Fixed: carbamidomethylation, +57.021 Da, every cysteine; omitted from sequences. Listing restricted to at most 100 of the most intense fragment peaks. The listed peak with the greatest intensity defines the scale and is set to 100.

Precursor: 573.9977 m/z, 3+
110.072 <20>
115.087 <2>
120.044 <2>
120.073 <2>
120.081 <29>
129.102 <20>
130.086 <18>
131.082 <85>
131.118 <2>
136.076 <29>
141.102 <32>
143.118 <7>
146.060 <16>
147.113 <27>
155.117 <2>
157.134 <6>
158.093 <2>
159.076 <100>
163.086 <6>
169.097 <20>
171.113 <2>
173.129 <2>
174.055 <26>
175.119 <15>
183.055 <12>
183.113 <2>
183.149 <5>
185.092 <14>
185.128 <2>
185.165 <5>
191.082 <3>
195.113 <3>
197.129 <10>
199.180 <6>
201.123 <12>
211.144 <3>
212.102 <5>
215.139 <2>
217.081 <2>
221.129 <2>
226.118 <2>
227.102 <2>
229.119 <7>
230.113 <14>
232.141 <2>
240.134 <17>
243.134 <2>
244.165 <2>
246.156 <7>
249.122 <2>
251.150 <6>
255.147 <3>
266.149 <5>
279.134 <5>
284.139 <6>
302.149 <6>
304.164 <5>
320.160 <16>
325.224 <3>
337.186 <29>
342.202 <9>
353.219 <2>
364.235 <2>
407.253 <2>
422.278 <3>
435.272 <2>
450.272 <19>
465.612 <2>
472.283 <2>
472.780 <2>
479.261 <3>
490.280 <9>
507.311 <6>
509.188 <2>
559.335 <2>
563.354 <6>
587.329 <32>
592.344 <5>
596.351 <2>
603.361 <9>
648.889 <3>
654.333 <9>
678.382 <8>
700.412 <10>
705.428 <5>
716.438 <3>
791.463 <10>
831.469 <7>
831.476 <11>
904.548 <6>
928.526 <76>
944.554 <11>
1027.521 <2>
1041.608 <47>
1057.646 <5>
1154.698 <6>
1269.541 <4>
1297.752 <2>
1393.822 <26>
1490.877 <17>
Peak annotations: 110.07 imm. H; 129.10 y1-H2O; 130.09 y1-NH3; 131.08 a2; 147.11 y1; 157.13 internal AL-CO; 159.08 b2; 169.10 y2^2; 185.13 internal AL; 195.11 internal PP; 201.12 internal LD-CO; 212.10 b3-H2O; 229.12 internal LD; 230.11 b3; 240.13 internal AAP; 251.15 internal LH; 266.15 internal APP; 304.16 internal LW(+3.99); 320.16 y2-NH3; 337.19 y2; 342.20 internal LLD; 353.22 internal PAAL; 364.24 internal LHL; 435.27 internal ALHL; 450.27 y3; 479.26 internal HLLD; 490.28 internal PAALH; 563.35 y4; 587.33 internal PPAALH; 603.36 internal PAALHL; 648.89 y11^2; 678.38 y5; 791.46 y6; 904.55 y7; 1041.61 y8; 1154.70 y9; 1393.82 y12; 1490.88 y13
Proposed peptide: SAAPPAALHLLDLLW(+3.99)K (confidence 0.90)
Chemical formula: C81H130N20O21 | Monoisotopic mass: 1718.9719 Da | Mass error: -0.4 ppm | Matched intensity: 58% | Backbone bonds with an ion: 13 of 15 | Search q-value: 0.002 | Observed mass: 1718.971 Da

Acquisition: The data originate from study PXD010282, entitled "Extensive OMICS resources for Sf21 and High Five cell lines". Species in the dataset: Spodoptera frugiperda and Trichoplusia ni. The sample: strain: Sf21; material: cells; extract: tryptic peptides, high pH reversed-phase prefractionated; method: MaxQuant Andromeda peak list, HCD FTMS. Digestion: trypsin. The software merged each recognised isotope cluster into one peak at charge 1.